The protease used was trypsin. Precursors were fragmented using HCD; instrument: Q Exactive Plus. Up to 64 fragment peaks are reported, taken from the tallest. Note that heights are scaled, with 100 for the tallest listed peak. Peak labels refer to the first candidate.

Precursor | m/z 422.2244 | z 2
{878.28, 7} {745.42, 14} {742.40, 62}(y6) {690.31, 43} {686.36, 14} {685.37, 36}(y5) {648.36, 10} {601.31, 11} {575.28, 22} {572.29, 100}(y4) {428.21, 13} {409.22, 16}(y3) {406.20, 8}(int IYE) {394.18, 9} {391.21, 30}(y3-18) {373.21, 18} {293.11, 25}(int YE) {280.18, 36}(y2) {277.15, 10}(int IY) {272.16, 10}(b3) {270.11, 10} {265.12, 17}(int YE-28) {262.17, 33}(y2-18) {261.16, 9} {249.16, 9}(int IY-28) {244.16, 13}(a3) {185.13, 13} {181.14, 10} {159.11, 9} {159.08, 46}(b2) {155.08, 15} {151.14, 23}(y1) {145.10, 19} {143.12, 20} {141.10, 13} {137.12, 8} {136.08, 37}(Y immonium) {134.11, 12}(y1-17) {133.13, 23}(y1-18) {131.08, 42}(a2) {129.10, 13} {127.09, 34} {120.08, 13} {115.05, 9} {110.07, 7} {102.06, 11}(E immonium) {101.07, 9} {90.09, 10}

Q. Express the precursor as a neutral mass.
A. 842.434 Da. Working: subtract the proton mass 1.00728 from the m/z, then multiply by 2.

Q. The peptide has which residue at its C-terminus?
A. Lysine (K).

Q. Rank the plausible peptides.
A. TGIYEEK[Label:2H(4)]
Confidence: 99%

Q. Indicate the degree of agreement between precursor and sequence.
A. Error +2.2 ppm vs. calculated m/z 422.2235.

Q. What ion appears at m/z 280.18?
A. That peak, m/z 280.18, is y2: the last 2 residues (EK), charge 1+.

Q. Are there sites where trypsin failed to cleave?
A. Zero missed sites.

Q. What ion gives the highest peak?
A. At m/z 572.29: y4, corresponding to the last 4 residues (YEEK), charge 1+.